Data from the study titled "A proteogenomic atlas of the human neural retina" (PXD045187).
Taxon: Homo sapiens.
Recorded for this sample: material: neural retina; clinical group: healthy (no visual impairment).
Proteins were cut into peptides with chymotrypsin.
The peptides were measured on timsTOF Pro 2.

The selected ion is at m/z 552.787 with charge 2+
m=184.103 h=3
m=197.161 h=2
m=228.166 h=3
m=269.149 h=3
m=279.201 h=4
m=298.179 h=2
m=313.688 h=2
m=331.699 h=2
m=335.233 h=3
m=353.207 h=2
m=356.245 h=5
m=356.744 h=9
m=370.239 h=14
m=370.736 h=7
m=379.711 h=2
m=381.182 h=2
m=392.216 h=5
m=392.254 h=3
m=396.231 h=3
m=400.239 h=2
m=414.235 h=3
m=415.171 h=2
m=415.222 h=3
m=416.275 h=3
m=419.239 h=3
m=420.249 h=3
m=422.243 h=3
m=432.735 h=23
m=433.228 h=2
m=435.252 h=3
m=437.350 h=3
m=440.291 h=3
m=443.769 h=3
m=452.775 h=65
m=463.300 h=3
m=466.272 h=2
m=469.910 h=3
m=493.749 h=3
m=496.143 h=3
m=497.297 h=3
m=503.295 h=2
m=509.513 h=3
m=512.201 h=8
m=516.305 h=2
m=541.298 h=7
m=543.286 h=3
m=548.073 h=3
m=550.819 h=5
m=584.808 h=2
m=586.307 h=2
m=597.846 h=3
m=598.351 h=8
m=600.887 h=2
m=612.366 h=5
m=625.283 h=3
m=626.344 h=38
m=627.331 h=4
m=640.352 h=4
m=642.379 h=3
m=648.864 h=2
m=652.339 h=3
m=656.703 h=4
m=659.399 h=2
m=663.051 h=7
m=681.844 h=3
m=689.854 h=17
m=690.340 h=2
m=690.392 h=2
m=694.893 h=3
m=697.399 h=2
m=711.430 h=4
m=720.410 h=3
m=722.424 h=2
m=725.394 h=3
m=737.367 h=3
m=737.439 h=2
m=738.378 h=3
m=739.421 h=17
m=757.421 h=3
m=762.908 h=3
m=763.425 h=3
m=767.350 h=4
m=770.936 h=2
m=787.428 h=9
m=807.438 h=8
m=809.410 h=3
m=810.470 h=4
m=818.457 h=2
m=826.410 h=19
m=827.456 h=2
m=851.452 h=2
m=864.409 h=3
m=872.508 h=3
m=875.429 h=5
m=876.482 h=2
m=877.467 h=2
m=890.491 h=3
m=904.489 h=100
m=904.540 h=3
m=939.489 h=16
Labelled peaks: y6 720.410 | y7 +S 807.438 | y8 +P 904.489 | b6 640.352 | b8 +GE 826.410 | b9 +L 939.489
Peptide call: AEPSRVGELF
Probability correct: 0.99
Elemental formula: C49H77N13O16 | Matched intensity: 24% | Backbone bonds with an ion: 6 of 9 | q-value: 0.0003 | Protein match: Alpha-internexin (INA, Q16352) | Protein positions: 134-143 | Organism: Homo sapiens | Stretches of unproven order: A1-E2, R5-V6, G7-E8